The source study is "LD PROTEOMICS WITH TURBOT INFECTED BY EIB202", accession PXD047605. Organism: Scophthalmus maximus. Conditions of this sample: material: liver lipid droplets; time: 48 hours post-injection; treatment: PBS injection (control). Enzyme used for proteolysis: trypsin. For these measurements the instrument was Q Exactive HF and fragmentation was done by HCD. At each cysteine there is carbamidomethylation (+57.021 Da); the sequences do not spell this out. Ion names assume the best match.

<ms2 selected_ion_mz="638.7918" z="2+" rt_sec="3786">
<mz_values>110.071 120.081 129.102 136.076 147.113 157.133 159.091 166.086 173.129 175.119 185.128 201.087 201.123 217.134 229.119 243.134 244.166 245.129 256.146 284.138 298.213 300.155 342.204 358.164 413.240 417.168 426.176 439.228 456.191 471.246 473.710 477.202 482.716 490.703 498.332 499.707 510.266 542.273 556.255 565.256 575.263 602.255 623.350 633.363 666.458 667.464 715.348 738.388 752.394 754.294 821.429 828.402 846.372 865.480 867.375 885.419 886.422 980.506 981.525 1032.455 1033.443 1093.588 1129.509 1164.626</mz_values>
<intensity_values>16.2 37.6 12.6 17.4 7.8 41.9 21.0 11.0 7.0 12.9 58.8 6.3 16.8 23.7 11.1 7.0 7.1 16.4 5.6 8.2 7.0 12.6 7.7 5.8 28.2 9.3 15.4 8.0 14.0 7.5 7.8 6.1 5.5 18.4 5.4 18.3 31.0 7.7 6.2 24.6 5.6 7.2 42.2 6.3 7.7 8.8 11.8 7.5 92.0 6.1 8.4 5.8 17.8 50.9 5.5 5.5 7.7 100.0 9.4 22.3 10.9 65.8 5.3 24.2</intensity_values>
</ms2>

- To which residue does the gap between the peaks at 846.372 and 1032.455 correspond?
  A residue mass of 186.079, that of tryptophan (W), matches the observed gap of 186.083.

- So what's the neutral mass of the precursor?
  1275.569 Da, calculated as (m/z − 1.00728) × 2.

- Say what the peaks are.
  166.086: y1, 846.372: y8, 1032.455: y9, 1129.509: y10, 565.256: y10^2, 245.129: b2, 456.191: b8^2, 499.707: b9^2, 556.255: b10^2, 300.155: y5-H2O^2, 490.703: b9-H2O^2, 217.134: a2, 110.071: imm(H), 120.081: imm(F), 159.091: imm(W)

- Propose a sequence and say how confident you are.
  FPWGDGNHSLF
Confidence: 0.99

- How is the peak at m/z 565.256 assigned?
  mz=565.256; ion=y10^2; description=the last 10 residues (PWGDGNHSLF), charge 2+

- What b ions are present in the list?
  b2, b8, b9 and b10.

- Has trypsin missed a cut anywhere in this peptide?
  No site was missed.